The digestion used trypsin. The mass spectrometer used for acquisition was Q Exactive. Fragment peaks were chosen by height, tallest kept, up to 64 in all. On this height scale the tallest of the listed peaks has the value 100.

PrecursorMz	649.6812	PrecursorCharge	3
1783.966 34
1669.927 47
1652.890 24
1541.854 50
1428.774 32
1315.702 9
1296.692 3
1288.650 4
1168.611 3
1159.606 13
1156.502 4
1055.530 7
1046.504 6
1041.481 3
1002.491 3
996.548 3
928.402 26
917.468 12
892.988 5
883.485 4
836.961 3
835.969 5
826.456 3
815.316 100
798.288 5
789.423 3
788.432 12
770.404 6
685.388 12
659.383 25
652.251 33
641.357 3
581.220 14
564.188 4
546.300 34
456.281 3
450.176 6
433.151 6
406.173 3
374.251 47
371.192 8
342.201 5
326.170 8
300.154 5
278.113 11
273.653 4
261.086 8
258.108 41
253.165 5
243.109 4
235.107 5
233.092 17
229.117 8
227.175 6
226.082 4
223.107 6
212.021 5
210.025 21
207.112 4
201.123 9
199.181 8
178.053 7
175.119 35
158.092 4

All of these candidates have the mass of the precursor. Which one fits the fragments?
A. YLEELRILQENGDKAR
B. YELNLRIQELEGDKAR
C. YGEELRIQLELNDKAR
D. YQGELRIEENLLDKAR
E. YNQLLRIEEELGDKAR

Option E. A count of matched b and y ions gives 6 for A, 10 for B, 3 for C, 3 for D and 17 for E.

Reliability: almost certain
Assigned peaks: {"y1": 175.119, "y3": 374.251, "y5": 546.300, "y5 2+": 273.653, "y6": 659.383, "y8": 917.468, "y9": 1046.504, "y11": 1315.702, "y12": 1428.774, "y13": 1541.854, "y14": 1669.927, "y15": 1783.966, "b2": 278.113, "b3": 406.173, "b6": 788.432, "b9": 1159.606, "b10": 1288.650, "y1-NH3": 158.092, "y14-NH3": 1652.890, "y14-H2O 2+": 826.456, "y15-H2O 2+": 883.485, "b2-NH3": 261.086, "internal LL-CO": 199.181, "internal LL": 227.175, "internal NQ": 243.109, "internal ELG": 300.154}